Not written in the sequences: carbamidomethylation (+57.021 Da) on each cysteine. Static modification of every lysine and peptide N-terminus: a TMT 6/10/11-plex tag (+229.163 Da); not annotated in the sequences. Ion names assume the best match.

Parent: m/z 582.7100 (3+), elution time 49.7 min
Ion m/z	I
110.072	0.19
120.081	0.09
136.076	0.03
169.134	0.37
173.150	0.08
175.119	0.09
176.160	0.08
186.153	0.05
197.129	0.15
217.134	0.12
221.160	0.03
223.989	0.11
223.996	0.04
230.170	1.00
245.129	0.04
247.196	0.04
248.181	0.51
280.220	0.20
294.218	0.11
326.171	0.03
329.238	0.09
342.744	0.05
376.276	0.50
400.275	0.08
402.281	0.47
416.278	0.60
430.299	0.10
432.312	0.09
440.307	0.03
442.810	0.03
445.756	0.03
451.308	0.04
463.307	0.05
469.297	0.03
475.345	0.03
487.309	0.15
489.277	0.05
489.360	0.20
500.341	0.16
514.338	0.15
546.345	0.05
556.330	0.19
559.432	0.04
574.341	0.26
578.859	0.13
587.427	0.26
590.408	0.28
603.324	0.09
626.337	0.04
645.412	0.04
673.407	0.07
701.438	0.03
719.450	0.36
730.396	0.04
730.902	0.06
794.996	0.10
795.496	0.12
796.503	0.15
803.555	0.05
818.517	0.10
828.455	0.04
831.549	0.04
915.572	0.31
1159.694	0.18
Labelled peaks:
230.17 → tag ion
416.28 → b3++
376.28 → y1
719.45 → y4
915.57 → y6
590.41 → y3
587.43 → b1
489.36 → y2
1159.69 → y8
514.34 → b5++
578.86 → b6++
294.22 → b1++
818.52 → y5
120.08 → imm(F)
803.56 → a3
342.74 → b2++
831.55 → b3
559.43 → a1
326.17 → int. PVE
701.44 → y4-H2O
Top candidate: KPFPVETLK
Posterior probability: 99%
Other candidates: none
Modifications: only the fixed ones
Theoretical neutral mass: 1745.1060 Da
Precursor error: +1.3 ppm
Cleavages seen: 8 of 8
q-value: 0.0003
Protein match: Titin (Ttn, A2ASS6)
Location: 8292-8300
Measured neutral mass: 1745.108 Da

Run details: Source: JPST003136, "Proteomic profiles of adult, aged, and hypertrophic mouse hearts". Species sampled: Mus musculus. Sample conditions: strain: C57BL/6J; material: heart left ventricle. The proteins were cleaved with trypsin. Fragment spectra were generated by HCD and measured on Q Exactive.